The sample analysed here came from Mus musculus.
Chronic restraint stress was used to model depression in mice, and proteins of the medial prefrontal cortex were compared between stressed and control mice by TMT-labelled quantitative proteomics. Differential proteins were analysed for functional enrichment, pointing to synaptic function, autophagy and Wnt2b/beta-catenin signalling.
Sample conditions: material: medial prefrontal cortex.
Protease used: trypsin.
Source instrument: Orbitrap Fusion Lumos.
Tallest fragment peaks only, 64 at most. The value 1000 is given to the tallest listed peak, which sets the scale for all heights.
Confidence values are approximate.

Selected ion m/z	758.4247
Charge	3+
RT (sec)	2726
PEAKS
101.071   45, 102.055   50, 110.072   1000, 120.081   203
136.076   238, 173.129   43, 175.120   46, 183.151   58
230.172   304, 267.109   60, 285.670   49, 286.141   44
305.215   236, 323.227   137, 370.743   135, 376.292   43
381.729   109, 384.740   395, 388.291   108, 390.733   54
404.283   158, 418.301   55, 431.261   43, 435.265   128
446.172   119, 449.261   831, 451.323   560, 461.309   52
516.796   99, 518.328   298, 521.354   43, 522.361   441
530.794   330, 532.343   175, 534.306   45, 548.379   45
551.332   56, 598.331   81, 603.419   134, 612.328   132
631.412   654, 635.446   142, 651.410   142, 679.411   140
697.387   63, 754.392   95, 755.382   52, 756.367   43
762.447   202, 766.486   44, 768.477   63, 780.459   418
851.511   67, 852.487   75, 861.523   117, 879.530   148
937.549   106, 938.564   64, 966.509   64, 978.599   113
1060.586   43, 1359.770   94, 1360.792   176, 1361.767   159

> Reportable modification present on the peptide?
Yes, it has a TMTpro tag on the N-terminus and a TMTpro tag on K14.

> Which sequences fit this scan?
(tmtpro)-VNIHEYYLGNMLAK(tmtpro)
ID confidence: 90%
Runners-up: none

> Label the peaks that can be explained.
102.06	immonium E
110.07	immonium H
136.08	immonium Y
267.11	HE internal
305.22	intact tag
376.29	a1
384.74	b4++
404.28	b1
449.26	b5++
451.32	y1
518.33	b2
522.36	y2
530.79	b6++
603.42	a3
612.33	b7++
631.41	b3
635.45	y3
697.39	b9++
754.39	b10++
766.49	y4
768.48	b4
937.55	y6
1060.59	b6

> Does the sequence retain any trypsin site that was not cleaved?
Zero.

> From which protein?
Endoplasmic reticulum lectin 1 (Erlec1, Q8VEH8), residues 144 to 157.

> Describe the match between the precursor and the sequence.
Computed m/z 758.4251, giving -0.5 ppm error.

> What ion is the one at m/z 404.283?
Peak at m/z 404.283, assigned b1: the first residue (V), charge 1+.